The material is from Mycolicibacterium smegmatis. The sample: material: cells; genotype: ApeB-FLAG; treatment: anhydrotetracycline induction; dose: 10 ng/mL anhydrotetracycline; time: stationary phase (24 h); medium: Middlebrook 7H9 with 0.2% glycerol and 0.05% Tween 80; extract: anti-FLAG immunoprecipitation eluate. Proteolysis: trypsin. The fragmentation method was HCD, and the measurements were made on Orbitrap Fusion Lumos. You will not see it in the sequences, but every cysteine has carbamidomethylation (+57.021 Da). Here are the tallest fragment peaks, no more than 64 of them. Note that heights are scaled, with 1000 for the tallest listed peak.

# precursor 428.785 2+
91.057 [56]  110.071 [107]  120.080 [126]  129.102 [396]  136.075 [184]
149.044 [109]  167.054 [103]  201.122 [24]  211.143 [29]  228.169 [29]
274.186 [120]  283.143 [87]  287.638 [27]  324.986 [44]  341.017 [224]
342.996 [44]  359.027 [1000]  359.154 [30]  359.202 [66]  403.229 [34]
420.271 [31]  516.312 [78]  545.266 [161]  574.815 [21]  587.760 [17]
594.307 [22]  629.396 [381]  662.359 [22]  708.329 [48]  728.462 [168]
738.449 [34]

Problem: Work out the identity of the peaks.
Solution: 274.186 = y2 +VR, 403.229 = y3 +E, 516.312 = y4 +L, 629.396 = y5 +L, 728.462 = y6 +V, 228.169 = b2 +KV, 211.143 = b2-NH3, 420.271 = p-NH3(2+)

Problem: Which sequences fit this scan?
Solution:
  KVLLEVR | 99%

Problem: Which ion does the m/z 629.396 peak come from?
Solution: The annotation at m/z 629.396 is y5, which stands for the last 5 residues (LLEVR), charge 1+.